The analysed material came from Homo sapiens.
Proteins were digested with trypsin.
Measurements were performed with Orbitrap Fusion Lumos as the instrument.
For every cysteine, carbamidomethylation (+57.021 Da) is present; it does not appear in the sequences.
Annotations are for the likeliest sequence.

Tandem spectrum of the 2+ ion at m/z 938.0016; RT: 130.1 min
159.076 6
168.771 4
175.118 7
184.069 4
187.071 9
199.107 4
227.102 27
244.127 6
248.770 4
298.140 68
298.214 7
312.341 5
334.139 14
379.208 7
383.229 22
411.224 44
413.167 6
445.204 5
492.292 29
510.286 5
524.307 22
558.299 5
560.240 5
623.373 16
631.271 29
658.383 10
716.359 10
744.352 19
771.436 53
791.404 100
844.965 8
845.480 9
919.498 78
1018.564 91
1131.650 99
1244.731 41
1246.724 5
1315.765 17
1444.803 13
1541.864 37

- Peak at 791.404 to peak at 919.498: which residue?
  The gap amounts to 128.094; the matching residue is lysine (K) at residue mass 128.095.

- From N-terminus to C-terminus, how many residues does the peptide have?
  17 residues in total.

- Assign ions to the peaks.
  175.118 y1
379.208 y3
492.292 y4
791.404 y7
919.498 y8
1018.564 y9
1131.650 y10
1244.731 y11
1315.765 y12
658.383 y12^2
1444.803 y13
1541.864 y14
771.436 y14^2
844.965 y15^2
187.071 b2
334.139 b3
631.271 b6
744.352 b7
159.076 a2
716.359 a7
199.107 int PE-CO
227.102 int PE
298.140 int PEA
298.214 int AII
411.224 int PEAI
445.204 int AFPE
524.307 int PEAII
623.373 int PEAIIV

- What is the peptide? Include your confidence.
  DAFPEAIIVKPSDIFGR
Probability: 99%

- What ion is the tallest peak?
  m/z 791.404 is labelled y7, which refers to the last 7 residues (PSDIFGR), charge 1+.

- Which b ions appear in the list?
  b2, b3, b6 and b7.

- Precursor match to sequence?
  That is an error of -2.7 ppm, since the calculated m/z is 938.0042.